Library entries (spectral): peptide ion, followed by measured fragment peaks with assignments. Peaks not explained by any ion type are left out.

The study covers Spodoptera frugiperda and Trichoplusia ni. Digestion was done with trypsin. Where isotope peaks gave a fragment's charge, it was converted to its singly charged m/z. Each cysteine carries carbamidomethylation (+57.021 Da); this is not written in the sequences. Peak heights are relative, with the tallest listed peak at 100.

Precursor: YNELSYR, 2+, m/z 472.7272
136.076(100) (immonium Y)
667.342(79) (y5)
781.386(77) (y6)
425.215(61) (y3)
538.299(49) (y4)
764.360(25) (y6-NH3)
278.114(22) (b2)
233.092(21) (int. SY-H2O)
175.119(14) (y1)
261.088(12) (b2-NH3)
649.331(11) (y5-H2O)
390.128(10) (b3-NH3)
338.182(8) (y2)
250.118(6) (a2)
244.095(5) (int. NE)
407.155(5) (b3)
408.187(5) (y3-NH3)
173.128(4) (int. LS-CO)
201.123(4) (int. LS)
223.108(3) (int. SY-CO)
321.156(3) (y2-NH3)
251.102(1) (int. SY)
158.092(1) (y1-NH3)
216.099(1) (int. NE-CO)
226.083(1) (int. NE-H2O)
Confidence: confident

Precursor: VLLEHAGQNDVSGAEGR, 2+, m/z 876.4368
1160.530(100) (y12)
1297.589(92) (y13)
1089.493(85) (y11)
1539.710(27) (y15)
675.346(23) (y7)
213.160(19) (b2)
1426.635(18) (y14)
592.339(17) (b5)
904.411(17) (y9)
576.274(15) (y6)
232.141(14) (y2)
564.350(10) (a5)
185.165(10) (a2)
663.384(10) (b6)
1032.464(8) (y10)
209.104(8) (int. HA)
267.109(8) (int. EH)
826.906(8) (y16++)
1077.534(7) (b10)
790.368(7) (y8)
1072.472(6) (y11-NH3)
380.193(6) (int. LEH)
1408.624(5) (y14-H2O)
705.316(4) (y14-NH3++)
713.819(4) (y14++)
243.135(4) (int. LE)
326.243(3) (b3)
640.790(3) (y13-NH3++)
489.244(3) (y5)
704.822(3) (y14-H2O++)
1143.506(3) (y12-NH3)
338.148(2) (int. EHA)
640.297(2) (y13-H2O++)
455.289(2) (b4)
Confidence: confident

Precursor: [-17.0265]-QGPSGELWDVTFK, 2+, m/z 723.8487
795.404(100) (y6)
908.490(92) (y7)
395.229(72) (y3)
392.157(71) (b5-H2O)
539.210(69) (b6)
609.324(60) (y5)
1094.555(58) (y9)
353.146(51) (b4)
335.135(47) (b4-H2O)
494.299(40) (y4)
157.097(39) (int. PS-CO)
294.181(35) (y2)
1037.535(31) (y8)
325.152(25) (a4)
147.113(24) (y1)
410.168(21) (b5)
266.114(19) (b3)
521.201(18) (b6-H2O)
652.291(18) (b7)
371.155(15) (int. PSGE)
1181.582(15) (y10)
838.375(11) (b8)
415.198(10) (int. LWD)
129.102(9) (y1-H2O)
511.218(8) (a6)
302.115(8) (int. WD)
167.082(8) (int. PS-H2O)
484.237(8) (int. PSGEL)
185.092(8) (int. PS)
221.129(8) (int. TF-CO)
1163.565(7) (y10-H2O)
130.086(7) (y1-NH3)
159.092(5) (immonium W)
187.071(4) (int. GE)
316.150(4) (int. DVT)
120.080(3) (immonium F)
634.282(3) (b7-H2O)
298.139(3) (int. DVT-H2O)
201.124(3) (int. VT)
401.183(3) (int. WDV)
243.133(2) (int. EL)
249.125(2) (int. TF)
Confidence: confident

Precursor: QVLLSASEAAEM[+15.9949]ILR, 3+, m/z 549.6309
748.401(100) (y6)
677.368(86) (y5)
819.437(74) (y7)
684.402(66) (y6-CH4SO)
613.366(57) (y5-CH4SO)
755.437(52) (y7-CH4SO)
175.119(41) (y1)
681.396(36) (b7-H2O)
401.287(32) (y3)
810.428(29) (b8-H2O)
288.203(27) (y2)
341.220(26) (b3)
484.323(24) (y4-CH4SO)
200.138(22) (a2)
199.072(18) (int. SE-H2O)
228.134(17) (b2)
217.083(16) (int. SE)
324.193(13) (b3-NH3)
454.306(13) (b4)
523.328(12) (b5-H2O)
948.478(12) (y8)
594.361(12) (b6-H2O)
541.335(11) (b5)
323.207(7) (b3-H2O)
612.373(7) (b6)
374.707(6) (y6++)
1035.532(6) (y9)
881.473(6) (b9-H2O)
437.278(6) (b4-NH3)
201.087(6) (int. EA)
410.231(6) (y7++)
971.517(5) (y9-CH4SO)
436.297(5) (b4-H2O)
339.184(5) (y5++)
210.125(4) (b2-H2O)
828.454(4) (b8)
659.354(4) (y5-H2O)
288.122(4) (int. ASE)
1088.542(4) (y10-H2O)
271.174(4) (y2-NH3)
159.076(3) (int. SA)
143.083(3) (int. AA)
173.092(3) (int. EA-CO)
270.108(3) (int. ASE-H2O)
189.087(3) (int. SE-CO)
Confidence: confident